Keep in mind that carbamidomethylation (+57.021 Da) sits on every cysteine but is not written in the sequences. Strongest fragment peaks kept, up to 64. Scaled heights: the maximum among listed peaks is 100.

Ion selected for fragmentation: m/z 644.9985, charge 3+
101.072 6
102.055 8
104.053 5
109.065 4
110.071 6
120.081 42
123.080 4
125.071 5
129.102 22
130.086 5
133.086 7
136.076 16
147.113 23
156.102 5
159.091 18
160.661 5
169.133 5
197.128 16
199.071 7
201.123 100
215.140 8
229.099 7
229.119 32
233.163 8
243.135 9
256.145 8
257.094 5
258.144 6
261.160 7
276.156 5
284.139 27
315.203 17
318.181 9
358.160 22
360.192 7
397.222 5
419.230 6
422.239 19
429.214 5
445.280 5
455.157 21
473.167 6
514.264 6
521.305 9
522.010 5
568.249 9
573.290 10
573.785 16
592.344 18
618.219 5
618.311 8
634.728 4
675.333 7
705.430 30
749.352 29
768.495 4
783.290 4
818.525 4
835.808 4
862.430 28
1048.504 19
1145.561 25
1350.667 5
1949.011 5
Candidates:
1. DIEIGFLPWLMNEVEK, probability 99%
Modified residues: none
Molecular formula: C90H137N19O26S
Monoisotopic mass: 1931.9703 Da
Precursor error: +1.7 ppm
Share of listed intensity explained: 61%
Cleavages seen: 10 of 15
Organism: Homo sapiens
Order not fixed by the main ion series: D1-I2, I4-F6, N12-V14
Peak identities: 147.113 y1 | 276.156 y2 | 618.311 y5 | 749.352 y6 | 862.430 y7 | 1048.504 y8 | 1145.561 y9 | 573.290 y9 2+ | 229.119 b2 | 358.160 b3 | 675.333 b6 | 129.102 y1-H2O | 130.086 y1-NH3 | 258.144 y2-H2O | 201.123 a2 | 215.140 internal IE-CO | 233.163 internal FL-CO | 243.135 internal IE | 256.145 internal PW-CO | 261.160 internal FL | 284.139 internal PW | 318.181 internal IGF | 397.222 internal LPW | 102.055 E immonium | 104.053 M immonium | 120.081 F immonium | 159.091 W immonium

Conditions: Sample origin: Homo sapiens. Recorded for this sample: material: ejaculated spermatozoa. Protease used: trypsin. MS/MS fragmentation: HCD.